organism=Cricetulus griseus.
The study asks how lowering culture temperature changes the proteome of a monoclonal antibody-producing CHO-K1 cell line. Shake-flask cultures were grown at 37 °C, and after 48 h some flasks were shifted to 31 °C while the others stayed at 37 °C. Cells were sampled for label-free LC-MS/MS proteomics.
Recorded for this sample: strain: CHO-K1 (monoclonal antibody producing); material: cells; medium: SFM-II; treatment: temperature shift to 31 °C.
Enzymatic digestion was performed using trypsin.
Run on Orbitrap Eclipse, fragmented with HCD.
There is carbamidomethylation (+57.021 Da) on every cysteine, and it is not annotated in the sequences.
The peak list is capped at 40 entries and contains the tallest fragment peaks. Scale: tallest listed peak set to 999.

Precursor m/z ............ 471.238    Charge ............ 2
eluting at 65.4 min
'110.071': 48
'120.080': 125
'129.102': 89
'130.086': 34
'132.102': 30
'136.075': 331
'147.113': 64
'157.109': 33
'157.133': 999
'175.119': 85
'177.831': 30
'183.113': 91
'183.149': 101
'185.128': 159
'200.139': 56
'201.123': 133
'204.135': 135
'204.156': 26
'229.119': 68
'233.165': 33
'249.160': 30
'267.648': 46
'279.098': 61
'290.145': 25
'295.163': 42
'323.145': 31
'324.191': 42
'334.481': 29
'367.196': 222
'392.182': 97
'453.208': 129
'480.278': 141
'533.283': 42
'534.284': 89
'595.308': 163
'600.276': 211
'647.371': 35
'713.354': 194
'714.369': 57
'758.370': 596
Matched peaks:
m/z 175.119: y1 +R
m/z 290.145: y2 +D
m/z 453.208: y3 +Y
m/z 600.276: y4 +F
m/z 713.354: y5 +L
m/z 229.119: b2 +EV
m/z 157.109: y1-H2O
m/z 324.191: b3-H2O
m/z 201.123: a2
m/z 120.080: imm F
m/z 136.075: imm Y
Putative peptide: EVLFYDR (firm, 99%)
Chemical formula: C44H64N10O13 | Calculated monoisotopic mass: 940.4654 Da | Matched intensity: 28% | Bonds covered: 5 of 6 | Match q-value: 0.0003 | Neutral mass: 940.461 Da | Order taken from the database: E1-V2